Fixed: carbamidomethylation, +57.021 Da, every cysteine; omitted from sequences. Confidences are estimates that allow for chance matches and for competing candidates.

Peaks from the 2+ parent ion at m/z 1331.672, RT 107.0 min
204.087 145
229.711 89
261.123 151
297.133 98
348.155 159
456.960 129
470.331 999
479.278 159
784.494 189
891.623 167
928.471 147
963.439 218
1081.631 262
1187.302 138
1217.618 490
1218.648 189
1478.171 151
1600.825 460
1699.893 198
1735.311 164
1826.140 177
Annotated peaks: {"470.33": "y4", "784.49": "y8", "1081.63": "y11", "1600.83": "y15", "1699.89": "y16", "1217.62": "y23^2", "963.44": "b9", "261.12": "internal PY", "348.16": "internal PYS"}
Proposed peptides:
  VEPYSSTAQVQFDEPEATGGVPILK (90%)
Calculated monoisotopic mass: 2661.3174 Da
Matched intensity: 64%
Neutral mass: 2661.329 Da
Order taken from the database: V1-E2, P3-Q9, Q11-E14, P15-A17, T18-V21, P22-K25

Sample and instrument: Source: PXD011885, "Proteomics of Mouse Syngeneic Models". Organism: Mus musculus. Experimental condition: strain: MC38; tumor type: colorectal cancer; extract: membrane-enriched fraction. Proteins were proteolysed with trypsin. Tandem mass spectra were obtained on Q Exactive by means of HCD fragmentation.